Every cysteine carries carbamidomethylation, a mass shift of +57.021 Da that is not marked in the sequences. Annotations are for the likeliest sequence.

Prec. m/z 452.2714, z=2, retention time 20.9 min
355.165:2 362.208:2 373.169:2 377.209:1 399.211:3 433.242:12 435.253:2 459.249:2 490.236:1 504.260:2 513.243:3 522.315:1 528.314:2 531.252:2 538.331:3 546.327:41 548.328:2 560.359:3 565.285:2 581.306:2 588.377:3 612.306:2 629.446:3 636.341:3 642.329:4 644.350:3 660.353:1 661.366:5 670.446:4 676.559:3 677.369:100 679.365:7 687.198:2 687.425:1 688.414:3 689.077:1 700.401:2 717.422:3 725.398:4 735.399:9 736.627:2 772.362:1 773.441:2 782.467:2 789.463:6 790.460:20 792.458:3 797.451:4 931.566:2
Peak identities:
  362.208 y3
  433.242 y4
  528.314 y5-18
  546.327 y5
  660.353 y6-17
  677.369 y6
  790.460 y7
Best hit: LLMLAQSK
Confidence in the match: 99%
Modified residues: none; Theoretical neutral mass: 902.5259 Da; Mass error: +2.6 ppm; Bonds covered: 5 of 7; Precursor neutral mass: 902.528 Da

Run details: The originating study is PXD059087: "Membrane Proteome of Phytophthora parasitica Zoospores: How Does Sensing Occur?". The sample was taken from Phytophthora nicotianae. Conditions of this sample: material: zoospore flagella membrane fraction; time: zoospore stage; medium: V8 liquid medium, then 2% water agar for 7 days, zoospores released in water; extract: membrane-enriched (Mem-PER), SDS-PAGE gel band in-gel tryptic digest. The protease used was trypsin. The peptides were measured on timsTOF Pro.